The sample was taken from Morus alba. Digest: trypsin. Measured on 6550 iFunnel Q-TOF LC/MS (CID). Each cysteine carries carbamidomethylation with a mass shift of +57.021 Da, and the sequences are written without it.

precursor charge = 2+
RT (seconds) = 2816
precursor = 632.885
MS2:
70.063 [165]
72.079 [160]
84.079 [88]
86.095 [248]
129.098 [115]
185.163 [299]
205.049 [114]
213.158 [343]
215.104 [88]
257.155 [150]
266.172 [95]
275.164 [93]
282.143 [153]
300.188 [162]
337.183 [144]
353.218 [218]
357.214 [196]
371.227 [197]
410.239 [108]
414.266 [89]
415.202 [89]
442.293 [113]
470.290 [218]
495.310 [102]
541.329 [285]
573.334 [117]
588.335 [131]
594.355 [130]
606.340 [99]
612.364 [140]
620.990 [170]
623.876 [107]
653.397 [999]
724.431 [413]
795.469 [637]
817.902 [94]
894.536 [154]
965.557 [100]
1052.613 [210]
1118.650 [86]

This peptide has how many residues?
Number of residues: 13.

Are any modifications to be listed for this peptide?
No modification to report.

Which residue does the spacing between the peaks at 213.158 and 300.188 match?
Measured gap 87.030 versus residue mass 87.032: a match to serine (S).

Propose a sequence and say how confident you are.
VISAVAAPPALQK - 0.99

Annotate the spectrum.
275.164  y2
653.397  y6
724.431  y7
795.469  y8
894.536  y9
965.557  y10
1052.613  y11
213.158  b2
300.188  b3
371.227  b4
470.290  b5
541.329  b6
612.364  b7
1118.650  b12
353.218  b4-H2O
594.355  b7-H2O
185.163  a2
623.876  parent-H2O++
337.183  int(AAPP)
410.239  int(PALQ)
70.063  imm P
72.079  imm V
84.079  imm K-NH3
86.095  imm L/I

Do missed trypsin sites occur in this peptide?
None.

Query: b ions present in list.
b2, b3, b4, b5, b6, b7 and b12.